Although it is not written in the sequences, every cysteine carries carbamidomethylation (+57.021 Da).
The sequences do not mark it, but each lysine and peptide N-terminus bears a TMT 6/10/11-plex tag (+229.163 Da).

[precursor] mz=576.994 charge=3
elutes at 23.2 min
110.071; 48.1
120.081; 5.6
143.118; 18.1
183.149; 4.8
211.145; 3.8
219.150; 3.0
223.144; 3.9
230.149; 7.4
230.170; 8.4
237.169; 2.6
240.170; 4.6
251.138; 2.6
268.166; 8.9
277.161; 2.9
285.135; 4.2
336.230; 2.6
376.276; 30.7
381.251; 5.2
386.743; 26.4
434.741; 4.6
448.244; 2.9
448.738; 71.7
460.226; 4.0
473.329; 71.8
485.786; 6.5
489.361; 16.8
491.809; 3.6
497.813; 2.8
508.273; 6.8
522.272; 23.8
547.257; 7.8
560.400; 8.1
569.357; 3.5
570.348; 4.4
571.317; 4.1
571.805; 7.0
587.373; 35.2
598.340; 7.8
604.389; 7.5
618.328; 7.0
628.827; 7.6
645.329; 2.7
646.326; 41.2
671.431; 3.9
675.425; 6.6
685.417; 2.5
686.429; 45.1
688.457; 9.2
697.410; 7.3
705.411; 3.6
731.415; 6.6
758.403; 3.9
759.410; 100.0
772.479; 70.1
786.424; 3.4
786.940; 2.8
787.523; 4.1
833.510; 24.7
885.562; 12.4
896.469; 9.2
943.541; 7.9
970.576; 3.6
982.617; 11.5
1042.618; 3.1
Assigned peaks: 110.071 imm H, 120.081 imm F, 230.170 tag ion, 237.169 y2++, 285.135 int. HF, 376.276 y1+, 448.738 b6++, 460.226 b2+, 473.329 y2+, 485.786 y6++, 522.272 b7++, 547.257 b3+, 570.348 y3-NH3+, 571.317 parent-NH3+++, 571.805 b8++, 587.373 y3+, 618.328 a4+, 628.827 b9++, 646.326 b4+, 731.415 a5+, 759.410 b5+, 833.510 y5+, 896.469 b6+, 970.576 y6+
Matches:
1. DDSVIHFVNPK (confidence 0.99)
Modifications: only the fixed ones; Elemental formula: C73[13C]8H127N17[15N]2O22; Backbone bonds with an ion: 9 of 10; Protein's organism: Chlamydomonas reinhardtii; Measured neutral mass: 1727.960 Da

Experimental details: Origin (species): Chlamydomonas reinhardtii. Conditions of this sample: material: extracellular vesicles from culture medium. Protease used: trypsin. Spectra were acquired by HCD fragmentation; the instrument was Orbitrap Fusion.